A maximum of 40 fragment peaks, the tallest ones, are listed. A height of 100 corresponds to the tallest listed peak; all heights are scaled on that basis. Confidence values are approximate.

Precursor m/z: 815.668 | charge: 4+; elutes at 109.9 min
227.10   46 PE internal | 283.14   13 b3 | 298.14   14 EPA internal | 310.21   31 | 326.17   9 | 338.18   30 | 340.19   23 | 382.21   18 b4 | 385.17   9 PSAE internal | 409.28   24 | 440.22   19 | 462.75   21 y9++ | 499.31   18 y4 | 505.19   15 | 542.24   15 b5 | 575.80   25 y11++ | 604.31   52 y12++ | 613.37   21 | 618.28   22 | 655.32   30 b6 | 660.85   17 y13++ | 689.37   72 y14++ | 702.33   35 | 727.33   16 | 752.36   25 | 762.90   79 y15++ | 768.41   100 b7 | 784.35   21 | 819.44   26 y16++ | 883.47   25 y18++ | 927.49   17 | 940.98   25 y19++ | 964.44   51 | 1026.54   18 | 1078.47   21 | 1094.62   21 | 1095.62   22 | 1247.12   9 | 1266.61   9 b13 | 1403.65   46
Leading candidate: PGQVC[+57.0215]LLPSAEGGLDGALFGIGPEPAAADRPAR
ID confidence: near certain
PTMs: carbamidomethylation on C5
Theoretical neutral mass: 3258.6455 Da
Explained intensity: 55%
Cleavages seen: 16 of 32
Taxon: Paracoccus denitrificans
Stretches of unproven order: P1-Q3, P8-G13, G16-A17, P23-E24, P25-D29, R30-R33

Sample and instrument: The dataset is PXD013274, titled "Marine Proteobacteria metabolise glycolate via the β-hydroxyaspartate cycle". The sample was taken from Paracoccus denitrificans PD1222. The sample: strain: PD1222; material: cells; time: mid-exponential phase; extract: SDS lysate, tryptic peptides (SP3). The enzyme used for digestion was trypsin. Spectra from Q Exactive.